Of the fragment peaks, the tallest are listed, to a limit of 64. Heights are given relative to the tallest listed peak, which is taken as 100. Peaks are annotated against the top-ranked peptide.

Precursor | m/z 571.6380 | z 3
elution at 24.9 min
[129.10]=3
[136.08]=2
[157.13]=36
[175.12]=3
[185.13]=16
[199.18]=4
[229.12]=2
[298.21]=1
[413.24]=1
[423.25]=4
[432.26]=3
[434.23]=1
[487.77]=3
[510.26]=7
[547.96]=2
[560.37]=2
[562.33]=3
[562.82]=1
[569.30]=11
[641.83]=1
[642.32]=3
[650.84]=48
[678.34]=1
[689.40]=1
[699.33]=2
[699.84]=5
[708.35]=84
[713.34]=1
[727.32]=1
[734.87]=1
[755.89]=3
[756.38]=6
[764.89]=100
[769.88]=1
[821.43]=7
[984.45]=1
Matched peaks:
y1 175.12
y4 432.26
y6 689.40
y7++ 423.25
y8++ 487.77
y9++ 569.30
y10++ 650.84
y11++ 708.35
y12++ 764.89
y12+++ 510.26
y13++ 821.43
y13+++ 547.96
b2 185.13
b3 298.21
b4 413.24
y10-H2O++ 641.83
y10-NH3++ 642.32
y11-NH3++ 699.84
y12-H2O++ 755.89
y12-NH3++ 756.38
a2 157.13
internal-ID 229.12
Y immonium 136.08
Top candidate: ALIDYYEREKGLSR
Est. probability: 99%
Modifications: none
Theoretical neutral mass: 1711.8893 Da
Share of listed intensity explained: 94%
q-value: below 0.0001
Protein match: Transcription termination/antitermination protein NusA (nusA, B2UQQ4)
Protein positions: 7-20
Taxon: Akkermansia muciniphila
Order taken from the database: E9-K10, G11-S13

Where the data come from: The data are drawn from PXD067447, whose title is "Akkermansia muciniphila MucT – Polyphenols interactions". The sample under study is from Akkermansia muciniphila ATCC BAA-835. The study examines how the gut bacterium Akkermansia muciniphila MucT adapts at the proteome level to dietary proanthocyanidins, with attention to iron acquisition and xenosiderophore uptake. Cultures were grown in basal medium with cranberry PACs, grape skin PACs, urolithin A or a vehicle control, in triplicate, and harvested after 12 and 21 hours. Sample details: strain: MucT (ATCC BAA-835); material: cells; medium: basal medium; treatment: vehicle control; time: 21 h. Protease used: trypsin. Fragmentation was carried out by HCD, with Orbitrap Exploris 480 as the instrument.